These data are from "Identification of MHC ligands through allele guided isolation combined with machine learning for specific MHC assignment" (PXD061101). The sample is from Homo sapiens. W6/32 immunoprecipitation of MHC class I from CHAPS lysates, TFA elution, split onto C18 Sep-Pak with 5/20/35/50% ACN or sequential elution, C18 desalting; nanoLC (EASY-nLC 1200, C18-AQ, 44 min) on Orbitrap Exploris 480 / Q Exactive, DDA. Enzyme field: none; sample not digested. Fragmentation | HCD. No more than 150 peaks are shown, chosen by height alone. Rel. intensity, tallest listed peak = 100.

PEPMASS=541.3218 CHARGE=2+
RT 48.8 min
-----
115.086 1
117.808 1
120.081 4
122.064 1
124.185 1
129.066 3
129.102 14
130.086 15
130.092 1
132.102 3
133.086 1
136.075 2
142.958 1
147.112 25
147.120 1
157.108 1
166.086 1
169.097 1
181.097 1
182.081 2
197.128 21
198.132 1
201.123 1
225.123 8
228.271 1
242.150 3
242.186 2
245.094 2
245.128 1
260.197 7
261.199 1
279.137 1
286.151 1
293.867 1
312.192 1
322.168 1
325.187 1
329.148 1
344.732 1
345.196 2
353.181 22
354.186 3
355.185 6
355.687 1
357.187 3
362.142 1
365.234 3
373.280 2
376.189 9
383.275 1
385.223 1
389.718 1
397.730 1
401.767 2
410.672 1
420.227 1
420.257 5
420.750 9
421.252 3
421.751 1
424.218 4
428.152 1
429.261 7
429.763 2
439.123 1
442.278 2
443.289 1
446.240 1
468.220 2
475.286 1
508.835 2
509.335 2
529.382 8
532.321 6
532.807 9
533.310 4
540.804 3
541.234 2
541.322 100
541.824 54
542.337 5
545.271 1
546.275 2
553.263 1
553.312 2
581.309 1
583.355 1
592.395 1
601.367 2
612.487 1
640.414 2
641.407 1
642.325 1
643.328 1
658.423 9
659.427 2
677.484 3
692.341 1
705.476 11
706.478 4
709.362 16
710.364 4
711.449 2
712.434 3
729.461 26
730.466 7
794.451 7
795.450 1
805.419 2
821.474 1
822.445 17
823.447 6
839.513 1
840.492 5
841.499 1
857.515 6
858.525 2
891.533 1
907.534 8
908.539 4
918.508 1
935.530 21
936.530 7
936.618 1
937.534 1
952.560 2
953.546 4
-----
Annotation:
y1 147.112
y2 260.197
y3 373.280
y4 529.382
y5 658.423
y6 729.461
y6^2+ 365.234
y7 857.515
y7^2+ 429.261
b2 225.123
b3 353.181
b4 424.218
b5 553.263
b6 709.362
b6^2+ 355.185
b7 822.445
b8 935.530
y1-18 129.102
y1-17 130.086
y2-18 242.186
y5-18 640.414
y6-18 711.449
y6-17 712.434
y7-18 839.513
y7-17 840.492
y7-18^2+ 420.257
y7-17^2+ 420.750
b6-17 692.341
b7-17 805.419
b8-17 918.508
a2 197.128
a3 325.187
a7 794.451
a8 907.534
p-18^2+ 532.321
p-17^2+ 532.807
p^2+ 541.322
int. IQ 242.150
int. ER 286.151
int. QAE 329.148
int. AER 357.187
int. RIL 383.275
a2 isotope 198.132
y2 isotope 261.199
b3 isotope 354.186
b6^2+ isotope 355.687
y7-17^2+ isotope 421.252
y7-17^2+ 2nd isotope 421.751
y7^2+ isotope 429.763
p-17^2+ isotope 533.310
p^2+ isotope 541.824
y5 isotope 659.427
b6 isotope 710.364
y6 isotope 730.466
a7 isotope 795.450
b7 isotope 823.447
y7-17 isotope 841.499
y7 isotope 858.525
a8 isotope 908.539
b8 isotope 936.530
b8 2nd isotope 937.534
Top candidate: [Gln->pyro-Glu]-QIQAERILK - high
Formula: C48H84N14O14
Monoisotopic mass: 1080.6291 Da
Mass error: -0.1 ppm
Backbone bonds with an ion: 7 of 8
From protein: UDP-N-acetylhexosamine pyrophosphorylase (UAP1, Q16222)
Location: 137-145
Neutral mass: 1080.629 Da
Residues whose order the peaks leave open: Q1-I2
Probably mixed in: KPRPIIPM[Oxidation]L [z=2] - y1 132.102, y2 279.137, y3 376.189, b5 592.395, b6 705.476, y8 952.560